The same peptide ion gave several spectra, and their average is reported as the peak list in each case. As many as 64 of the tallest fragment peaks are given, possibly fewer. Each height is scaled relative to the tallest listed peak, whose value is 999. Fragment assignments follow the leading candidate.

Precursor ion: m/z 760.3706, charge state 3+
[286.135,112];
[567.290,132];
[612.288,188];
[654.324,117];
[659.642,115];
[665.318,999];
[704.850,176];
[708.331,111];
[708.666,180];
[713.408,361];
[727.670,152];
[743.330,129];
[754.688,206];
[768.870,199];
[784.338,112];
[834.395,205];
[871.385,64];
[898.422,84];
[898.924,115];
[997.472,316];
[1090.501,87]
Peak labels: b3 286.135, y11++ 567.290, b6 612.288, y13++ 654.324, y19+++ 665.318, y14++ 704.850, y20+++ 708.331, y20+++ M+1 708.666, y7 713.408, b7 743.330, precursor-NH3+++ 754.688, y15++ 768.870, y16++ 834.395, b8 871.385, y17++ 898.422, y17++ M+1 898.924, y19++ 997.472, y21++ 1090.501
Sequence: VGEPTQMQTSSPDAHPASLPTK
Posterior probability: 0.90
Theoretical neutral mass: 2278.0900 Da; Bonds covered: 10 of 21

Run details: Organism: Zea mays. Fragmentation used: CID.